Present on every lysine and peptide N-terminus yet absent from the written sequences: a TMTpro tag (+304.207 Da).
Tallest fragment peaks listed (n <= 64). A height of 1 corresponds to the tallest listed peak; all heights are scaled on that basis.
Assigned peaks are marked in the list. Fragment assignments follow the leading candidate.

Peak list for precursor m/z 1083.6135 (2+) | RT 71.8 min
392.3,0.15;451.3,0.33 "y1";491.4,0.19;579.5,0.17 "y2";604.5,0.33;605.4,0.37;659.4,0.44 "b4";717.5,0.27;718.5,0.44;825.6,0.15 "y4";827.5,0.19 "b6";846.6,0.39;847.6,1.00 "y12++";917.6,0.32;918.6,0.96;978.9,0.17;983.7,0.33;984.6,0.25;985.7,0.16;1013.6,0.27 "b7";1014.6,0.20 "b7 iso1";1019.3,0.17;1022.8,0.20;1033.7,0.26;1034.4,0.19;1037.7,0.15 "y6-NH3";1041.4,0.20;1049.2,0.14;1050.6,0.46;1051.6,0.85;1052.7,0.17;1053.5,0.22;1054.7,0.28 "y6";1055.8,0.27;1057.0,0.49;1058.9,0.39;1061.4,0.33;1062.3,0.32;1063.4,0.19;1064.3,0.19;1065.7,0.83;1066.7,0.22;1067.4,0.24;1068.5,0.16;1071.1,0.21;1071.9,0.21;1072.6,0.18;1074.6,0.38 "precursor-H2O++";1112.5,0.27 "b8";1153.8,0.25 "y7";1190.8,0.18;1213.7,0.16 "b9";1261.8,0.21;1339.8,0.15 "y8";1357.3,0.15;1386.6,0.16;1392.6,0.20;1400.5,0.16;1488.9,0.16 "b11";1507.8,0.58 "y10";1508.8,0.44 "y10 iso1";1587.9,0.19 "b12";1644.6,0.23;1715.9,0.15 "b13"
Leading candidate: PAGEPAWVTQFVQK
Estimated confidence: very strong
Could also be: n/a
Mods: only the fixed ones
Molecular formula: C89[13C]14H158N20[15N]4O26
Intensity explained: 32%
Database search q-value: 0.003
Measured neutral mass: 2165.212 Da
Order taken from the database: P1-A2, G3-E4, P5-A6

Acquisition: The sample analysed here came from Homo sapiens. Sample details: strain: HEK293T; material: cultured cells; extract: AHA-labelled newly synthesized proteins, streptavidin enrichment. Peptides were generated by digestion with trypsin. Fragment spectra were generated by CID and measured on Orbitrap Fusion Lumos. MS2 resolution: low (0.5 m/z tolerance).